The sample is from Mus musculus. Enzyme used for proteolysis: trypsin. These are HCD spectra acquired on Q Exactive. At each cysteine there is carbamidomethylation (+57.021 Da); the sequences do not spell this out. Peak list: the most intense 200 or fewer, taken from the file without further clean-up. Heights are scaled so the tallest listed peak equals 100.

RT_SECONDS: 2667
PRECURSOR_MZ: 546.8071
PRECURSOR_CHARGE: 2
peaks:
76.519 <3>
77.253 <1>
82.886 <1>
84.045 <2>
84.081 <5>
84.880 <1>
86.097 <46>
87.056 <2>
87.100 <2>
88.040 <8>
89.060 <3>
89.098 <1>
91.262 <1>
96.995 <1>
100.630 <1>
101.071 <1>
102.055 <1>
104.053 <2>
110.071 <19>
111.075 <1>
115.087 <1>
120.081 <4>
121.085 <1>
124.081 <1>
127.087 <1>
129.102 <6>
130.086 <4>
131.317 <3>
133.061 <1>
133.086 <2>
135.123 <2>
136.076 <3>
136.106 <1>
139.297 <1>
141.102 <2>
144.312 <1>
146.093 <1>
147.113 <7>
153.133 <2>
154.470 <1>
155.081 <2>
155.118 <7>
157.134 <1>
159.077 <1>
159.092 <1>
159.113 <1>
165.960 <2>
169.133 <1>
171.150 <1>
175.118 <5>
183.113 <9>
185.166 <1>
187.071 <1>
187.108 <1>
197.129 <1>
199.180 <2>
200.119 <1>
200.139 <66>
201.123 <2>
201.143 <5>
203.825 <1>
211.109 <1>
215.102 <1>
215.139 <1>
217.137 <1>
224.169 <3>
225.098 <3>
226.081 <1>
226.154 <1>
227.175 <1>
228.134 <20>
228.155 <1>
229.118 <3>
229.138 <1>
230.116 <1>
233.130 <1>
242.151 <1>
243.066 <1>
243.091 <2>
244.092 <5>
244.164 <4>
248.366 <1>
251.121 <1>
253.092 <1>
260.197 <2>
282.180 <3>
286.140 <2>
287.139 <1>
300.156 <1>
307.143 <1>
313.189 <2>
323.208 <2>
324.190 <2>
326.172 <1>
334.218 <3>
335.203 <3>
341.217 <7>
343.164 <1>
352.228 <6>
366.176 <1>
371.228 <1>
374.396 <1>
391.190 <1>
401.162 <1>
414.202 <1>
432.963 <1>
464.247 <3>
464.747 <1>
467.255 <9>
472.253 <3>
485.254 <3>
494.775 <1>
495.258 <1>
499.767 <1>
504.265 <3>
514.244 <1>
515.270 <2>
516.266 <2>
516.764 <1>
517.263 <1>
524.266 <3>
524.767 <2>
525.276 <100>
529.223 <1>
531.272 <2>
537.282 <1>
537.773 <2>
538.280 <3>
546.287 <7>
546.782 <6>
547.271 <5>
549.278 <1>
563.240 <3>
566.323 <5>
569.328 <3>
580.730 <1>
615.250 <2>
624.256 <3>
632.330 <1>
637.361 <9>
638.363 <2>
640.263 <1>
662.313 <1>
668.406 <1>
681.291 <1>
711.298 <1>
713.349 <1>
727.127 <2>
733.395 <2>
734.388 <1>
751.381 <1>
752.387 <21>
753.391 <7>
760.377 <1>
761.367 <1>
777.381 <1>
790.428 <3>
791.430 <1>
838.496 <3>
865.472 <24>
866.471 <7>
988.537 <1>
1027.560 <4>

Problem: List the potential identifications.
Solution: {"NLLDAVDQAK(+6)": "almost certain"}

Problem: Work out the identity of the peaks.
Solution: 84.045 (imm(Q-NH3)), 86.097 (imm(L/I)), 87.056 (a1+), 87.100 (imm(L/I) iso1), 88.040 (imm(D)), 101.071 (imm(Q)), 135.123 (y1-H2O+), 136.106 (y1-NH3+), 153.133 (y1+), 159.077 (internal-DA-CO), 187.071 (internal-DA), 187.108 (internal-VD-CO), 199.180 (internal-LL-CO), 200.139 (a2+), 201.123 (internal-LD-CO), 201.143 (a2+ iso1), 211.109 (b2-NH3+), 215.102 (internal-VD), 224.169 (y2+), 227.175 (internal-LL), 228.134 (b2+), 229.118 (internal-LD), 229.138 (b2+ iso1), 244.092 (internal-DQ), 286.140 (internal-DAV), 300.156 (internal-LDA), 323.208 (b3-H2O+), 324.190 (b3-NH3+), 334.218 (y3-H2O+), 335.203 (y3-NH3+), 341.217 (b3+), 343.164 (internal-VDQ), 352.228 (y3+), 467.255 (y4+), 566.323 (y5+), 637.361 (y6+), 638.363 (y6+ iso1), 752.387 (y7+), 753.391 (y7+ iso1), 865.472 (y8+), 866.471 (y8+ iso1)

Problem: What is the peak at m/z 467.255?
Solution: The signal at m/z 467.255 is annotated y4+: the last 4 residues (DQAK), charge 1+.